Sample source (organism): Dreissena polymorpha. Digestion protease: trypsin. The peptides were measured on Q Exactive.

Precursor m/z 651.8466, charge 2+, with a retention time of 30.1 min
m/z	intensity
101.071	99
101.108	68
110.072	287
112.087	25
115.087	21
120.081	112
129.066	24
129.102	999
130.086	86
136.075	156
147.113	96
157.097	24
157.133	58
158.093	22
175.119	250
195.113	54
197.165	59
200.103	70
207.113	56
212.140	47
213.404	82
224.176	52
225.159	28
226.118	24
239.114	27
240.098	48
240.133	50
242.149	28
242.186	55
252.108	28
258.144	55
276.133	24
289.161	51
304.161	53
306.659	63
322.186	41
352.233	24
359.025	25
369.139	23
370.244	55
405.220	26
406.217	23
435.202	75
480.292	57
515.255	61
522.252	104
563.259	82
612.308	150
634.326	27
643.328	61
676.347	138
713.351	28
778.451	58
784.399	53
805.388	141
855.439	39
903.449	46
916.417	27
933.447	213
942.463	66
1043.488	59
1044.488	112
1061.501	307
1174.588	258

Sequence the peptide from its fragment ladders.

The precursor m/z of 651.8466 at charge 2+ translates to a neutral mass of 1301.679 Da.

y ladder as read from the C-terminus, with water plus a proton (19.018) as the base:
y1 175.119: +156.101 = R
y2 304.161: +129.042 = E
y3 435.202: +131.041 = M
y4 563.259: +128.057 = Q
y5 676.347: +113.088 = L/I
y6 805.388: +129.041 = E
y7 933.447: +128.059 = Q
y8 1061.501: +128.054 = Q
y9 1174.588: +113.087 = L/I
Difference between MH+ and the last y ion: 128.10 = K

b fragments, read from the N-terminus, starting with one proton (1.007):
b2 242.186: +241.179 = perhaps K + L/I (order unknown)
b3 370.244: +128.058 = Q

KLQQELQMER is the matched peptide, and its calculated mass is 1301.676 Da. The masses do not tell L from I, so that choice is not read from the ladders.

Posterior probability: 0.99
Ions assigned: {"y1": 175.12, "y2": 304.16, "y3": 435.20, "y4": 563.26, "y5": 676.35, "y6": 805.39, "y7": 933.45, "y8": 1061.50, "y9": 1174.59, "b2": 242.19, "b3": 370.24, "y1-NH3": 158.09, "y7-NH3": 916.42, "y8-H2O": 1043.49, "y8-NH3": 1044.49, "y8-H2O(2+)": 522.25, "b2-H2O": 224.18, "b2-NH3": 225.16, "b3-H2O": 352.23, "b4-H2O": 480.29, "a1": 101.11, "parent-NH3(2+)": 643.33, "immonium Q": 101.07, "immonium R-NH3": 112.09}